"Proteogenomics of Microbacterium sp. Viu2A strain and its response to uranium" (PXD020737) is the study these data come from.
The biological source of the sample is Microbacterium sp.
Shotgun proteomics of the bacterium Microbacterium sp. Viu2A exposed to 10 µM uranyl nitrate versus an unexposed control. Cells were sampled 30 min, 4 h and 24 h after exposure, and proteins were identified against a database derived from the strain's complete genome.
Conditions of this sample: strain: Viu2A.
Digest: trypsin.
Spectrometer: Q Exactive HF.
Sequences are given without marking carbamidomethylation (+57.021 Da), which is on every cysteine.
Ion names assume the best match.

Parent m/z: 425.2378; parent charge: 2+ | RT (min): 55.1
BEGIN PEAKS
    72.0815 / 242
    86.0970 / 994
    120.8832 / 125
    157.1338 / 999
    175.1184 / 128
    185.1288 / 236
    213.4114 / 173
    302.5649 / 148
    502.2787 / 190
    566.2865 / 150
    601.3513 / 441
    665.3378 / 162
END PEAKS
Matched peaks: 175.1184: y1 +R; 566.2865: y4 +LM[+15.9949]M; 665.3378: y5 +V; 185.1288: b2 +AI; 502.2787: y4-CH4SO; 601.3513: y5-CH4SO; 157.1338: a2; 72.0815: V immonium; 86.0970: L/I immonium
Assignment: AIVLM[+15.9949]MR
Chance of being right: 0.50
Close rivals: AIVLMM[+15.9949]R - 0.45
The site of the modification is ambiguous.